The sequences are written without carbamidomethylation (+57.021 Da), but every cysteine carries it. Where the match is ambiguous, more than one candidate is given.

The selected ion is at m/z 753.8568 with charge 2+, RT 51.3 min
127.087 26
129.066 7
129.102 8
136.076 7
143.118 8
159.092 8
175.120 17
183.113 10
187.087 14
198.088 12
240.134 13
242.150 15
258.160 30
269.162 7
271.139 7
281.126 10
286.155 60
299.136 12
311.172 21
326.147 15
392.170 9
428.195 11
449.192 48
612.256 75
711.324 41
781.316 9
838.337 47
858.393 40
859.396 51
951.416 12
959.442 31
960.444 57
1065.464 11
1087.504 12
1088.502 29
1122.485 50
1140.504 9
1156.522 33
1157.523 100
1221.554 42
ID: VWVGNLGSTCEER (99%)
Modified residues: only the fixed ones
Formula: C63H99N19O22S
Theoretical neutral mass: 1505.6933 Da
Precursor error: +3.8 ppm
Matched intensity: 29%
Cleavages seen: 7 of 12
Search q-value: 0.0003
Order not fixed by the main ion series: V1-W2, S8-E12
Marked peaks: y_1 at 175.120, y_6 at 781.316, y_7 at 838.337, y_8 at 951.416, y_9 at 1065.464, y_10 at 1122.485, y_11 at 1221.554, b_2 at 286.155, a_2 at 258.160, int(VGN) at 271.139, immonium W at 159.092

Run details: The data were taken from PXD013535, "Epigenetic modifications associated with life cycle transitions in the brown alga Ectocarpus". The sample is from Ectocarpus siliculosus. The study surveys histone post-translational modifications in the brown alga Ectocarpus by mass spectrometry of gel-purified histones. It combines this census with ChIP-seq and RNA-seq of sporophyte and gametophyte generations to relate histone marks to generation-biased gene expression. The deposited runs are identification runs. The sample: strain: Ec32; material: histones from isolated nuclei; extract: acid-extracted histones, SDS-PAGE gel band, protease digest. Digestion: trypsin. The measurements used Q Exactive HF-X as the mass spectrometer and HCD for fragmentation.